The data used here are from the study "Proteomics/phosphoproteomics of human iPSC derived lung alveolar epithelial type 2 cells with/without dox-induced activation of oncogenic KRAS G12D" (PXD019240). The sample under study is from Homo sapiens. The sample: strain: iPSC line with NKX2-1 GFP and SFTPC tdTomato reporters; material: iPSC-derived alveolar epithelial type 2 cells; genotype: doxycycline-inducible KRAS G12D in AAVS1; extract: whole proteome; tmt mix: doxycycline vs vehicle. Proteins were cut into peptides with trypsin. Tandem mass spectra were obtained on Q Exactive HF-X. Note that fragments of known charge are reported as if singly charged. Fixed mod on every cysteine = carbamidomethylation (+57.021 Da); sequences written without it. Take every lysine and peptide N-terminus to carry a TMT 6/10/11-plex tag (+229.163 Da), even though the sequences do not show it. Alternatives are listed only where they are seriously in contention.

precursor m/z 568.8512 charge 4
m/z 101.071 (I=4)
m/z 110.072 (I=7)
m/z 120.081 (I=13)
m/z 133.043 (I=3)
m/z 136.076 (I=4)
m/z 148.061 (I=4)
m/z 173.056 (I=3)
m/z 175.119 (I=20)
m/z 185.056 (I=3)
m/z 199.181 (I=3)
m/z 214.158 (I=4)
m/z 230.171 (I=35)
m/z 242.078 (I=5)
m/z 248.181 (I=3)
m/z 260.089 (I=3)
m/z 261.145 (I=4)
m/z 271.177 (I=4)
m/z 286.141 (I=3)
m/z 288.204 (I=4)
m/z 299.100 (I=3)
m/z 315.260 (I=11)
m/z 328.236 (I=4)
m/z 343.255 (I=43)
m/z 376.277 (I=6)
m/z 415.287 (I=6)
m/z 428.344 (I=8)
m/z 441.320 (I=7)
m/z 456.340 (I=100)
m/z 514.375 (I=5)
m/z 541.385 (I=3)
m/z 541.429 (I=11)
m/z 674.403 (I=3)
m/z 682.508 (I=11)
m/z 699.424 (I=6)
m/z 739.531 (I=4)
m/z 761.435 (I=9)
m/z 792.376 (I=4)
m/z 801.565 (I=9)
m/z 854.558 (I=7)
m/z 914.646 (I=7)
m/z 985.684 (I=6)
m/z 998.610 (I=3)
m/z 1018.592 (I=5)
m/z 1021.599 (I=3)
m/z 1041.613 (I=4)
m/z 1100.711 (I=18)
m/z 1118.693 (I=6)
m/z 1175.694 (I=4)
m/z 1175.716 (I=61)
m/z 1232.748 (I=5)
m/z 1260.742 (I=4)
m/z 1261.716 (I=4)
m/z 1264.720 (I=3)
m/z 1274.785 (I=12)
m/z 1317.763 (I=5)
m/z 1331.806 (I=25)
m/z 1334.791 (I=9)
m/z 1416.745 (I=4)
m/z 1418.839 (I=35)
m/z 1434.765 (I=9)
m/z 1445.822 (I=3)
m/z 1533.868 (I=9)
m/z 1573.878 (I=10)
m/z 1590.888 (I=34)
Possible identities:
  LLLIGDSGVGKSCLLLR (very high)
Modified residues: only the fixed ones
Elemental formula: C96[13C]8H184N24[15N]2O27S
Theoretical neutral mass: 2271.3754 Da
Bonds covered: 14 of 16
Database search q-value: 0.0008
Measured neutral mass: 2271.376 Da
Stretches of unproven order: none
Peak labels: y1 +R = 175.119; y2 +L = 288.204; y4 +LL = 514.375; y5 +C = 674.403; y6 +S = 761.435; y7 +K = 1118.693; y8 +G = 1175.716; y9 +V = 1274.785; y10 +G = 1331.806; y11 +S = 1418.839; y12 +D = 1533.868; y13 +G = 1590.888; b1 +L = 343.255; b2 +L = 456.340; b4 +LI = 682.508; b5 +G = 739.531; b6 +D = 854.558; b8 +SG = 998.610; y2-NH3 = 271.177; a1 = 315.260; a2 = 428.344; a3 = 541.429; int(GD) = 173.056; int(GDS-H2O) = 242.078; int(GDS) = 260.089; int(IGD) = 286.141; int(GK) = 415.287; imm(C(cam)) = 133.043; intact tag = 230.171